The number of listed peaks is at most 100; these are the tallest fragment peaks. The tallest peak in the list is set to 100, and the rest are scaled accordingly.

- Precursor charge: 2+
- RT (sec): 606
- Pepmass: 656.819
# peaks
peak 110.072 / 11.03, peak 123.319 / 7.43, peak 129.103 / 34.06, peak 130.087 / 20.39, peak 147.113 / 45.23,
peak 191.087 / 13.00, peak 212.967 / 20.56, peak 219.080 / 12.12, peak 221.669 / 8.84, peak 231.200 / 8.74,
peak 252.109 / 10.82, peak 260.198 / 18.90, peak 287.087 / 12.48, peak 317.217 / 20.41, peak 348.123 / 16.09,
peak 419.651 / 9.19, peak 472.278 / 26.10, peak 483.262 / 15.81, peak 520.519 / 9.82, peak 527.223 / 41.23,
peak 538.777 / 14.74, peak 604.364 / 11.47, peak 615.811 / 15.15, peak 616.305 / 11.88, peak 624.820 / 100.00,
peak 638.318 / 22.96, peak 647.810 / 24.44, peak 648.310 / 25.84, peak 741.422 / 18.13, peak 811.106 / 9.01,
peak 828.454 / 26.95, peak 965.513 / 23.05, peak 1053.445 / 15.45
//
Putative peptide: M[Oxidation]AEHSHSSLGIK
Chance of being right: 0.99
Molecular formula: C54H89N17O19S; Monoisotopic mass: 1311.6241 Da; Intensity explained: 75%; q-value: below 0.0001; Precursor neutral mass: 1311.623 Da; Residues the ladder does not order: M1-A2, S7-L9
Annotated peaks:
immonium H 110.072
y1-H2O 129.103
y1-NH3 130.087
y1 147.113
a2 191.087
b2 219.080
y2 260.198
y3 317.217
b3 348.123
y9^2 483.262
b10^2 527.223
y10-H2O^2 538.777
y6 604.364
p-CH4SO^2 624.820
p-H2O^2 647.810
p-NH3^2 648.310
y7 741.422
y8 828.454
y9 965.513
b10 1053.445

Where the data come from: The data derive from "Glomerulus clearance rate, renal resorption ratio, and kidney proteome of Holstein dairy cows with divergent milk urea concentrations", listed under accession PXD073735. The sample was sourced from Bos taurus. Recorded for this sample: strain: German Holstein; material: kidney cortex and medulla; medium: total mixed ration, 15% crude protein. Digestion of the proteins employed trypsin. The measurements were made on Q Exactive HF.